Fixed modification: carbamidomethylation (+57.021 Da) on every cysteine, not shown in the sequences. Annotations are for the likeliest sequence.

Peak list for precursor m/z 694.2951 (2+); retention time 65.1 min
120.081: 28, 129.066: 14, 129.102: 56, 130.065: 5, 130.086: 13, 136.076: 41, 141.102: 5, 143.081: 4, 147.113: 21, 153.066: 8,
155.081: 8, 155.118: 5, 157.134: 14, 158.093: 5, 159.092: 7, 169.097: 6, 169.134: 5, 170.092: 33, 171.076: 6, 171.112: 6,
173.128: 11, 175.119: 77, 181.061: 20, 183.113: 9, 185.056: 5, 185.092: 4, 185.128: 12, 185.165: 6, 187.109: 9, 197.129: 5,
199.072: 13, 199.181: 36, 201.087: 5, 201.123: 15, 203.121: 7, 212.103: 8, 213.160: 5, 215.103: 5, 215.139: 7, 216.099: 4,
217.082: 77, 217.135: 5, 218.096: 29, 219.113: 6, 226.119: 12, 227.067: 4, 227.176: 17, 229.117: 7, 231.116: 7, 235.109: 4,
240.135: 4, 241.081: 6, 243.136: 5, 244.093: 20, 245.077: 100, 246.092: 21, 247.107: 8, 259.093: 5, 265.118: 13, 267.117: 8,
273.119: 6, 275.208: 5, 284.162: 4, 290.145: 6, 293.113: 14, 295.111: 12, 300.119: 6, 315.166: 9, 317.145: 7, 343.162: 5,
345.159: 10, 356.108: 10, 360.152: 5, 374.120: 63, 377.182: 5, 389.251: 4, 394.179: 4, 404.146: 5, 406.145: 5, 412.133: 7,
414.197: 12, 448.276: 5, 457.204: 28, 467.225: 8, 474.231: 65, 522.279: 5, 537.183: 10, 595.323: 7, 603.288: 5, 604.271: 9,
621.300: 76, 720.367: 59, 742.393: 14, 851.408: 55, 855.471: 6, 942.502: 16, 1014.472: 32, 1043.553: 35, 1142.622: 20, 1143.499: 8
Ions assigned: 175.12 y1 +R; 290.15 y2 +D; 377.18 y3 +S; 474.23 y4 +P; 621.30 y5 +F; 720.37 y6 +V; 851.41 y7 +M; 1014.47 y8 +Y; 245.08 b2 +DE; 374.12 b3 +E; 537.18 b4 +Y; 158.09 y1-NH3; 273.12 y2-NH3; 360.15 y3-NH3; 457.20 y4-NH3; 603.29 y5-H2O; 604.27 y5-NH3; 227.07 b2-H2O; 356.11 b3-H2O; 217.08 a2; 185.09 internal-PS; 203.12 internal-MV-CO; 231.12 internal-MV; 241.08 internal-EE-H2O; 259.09 internal-EE; 265.12 internal-EY-CO; 267.12 internal-YM-CO; 293.11 internal-EY; 295.11 internal-YM; 300.12 internal-PSD; 394.18 internal-YMV; 120.08 imm. F; 136.08 imm. Y
Assignment: DEEYMVFPSDR
Chance of being right: 99%
Formula: C60H86N14O22S
Precursor error: -0.4 ppm
Share of listed intensity explained: 54%
Backbone bonds with an ion: 9 of 10
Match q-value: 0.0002
Protein: Conserved domain protein (TDE_1664, Q73M46)
Protein positions: 231-241
Taxon: Treponema denticola

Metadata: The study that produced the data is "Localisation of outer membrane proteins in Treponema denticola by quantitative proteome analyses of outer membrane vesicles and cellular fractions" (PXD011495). Sample: Treponema denticola ATCC 35405. Label-free proteomics of Treponema denticola outer membrane vesicles and cellular fractions to localise outer membrane proteins and lipoproteins. Whole cell samples are compared with other fractions across replicates. The sample: strain: ATCC 35405. Protease for the digest: trypsin. Acquisition instrument: Q Exactive.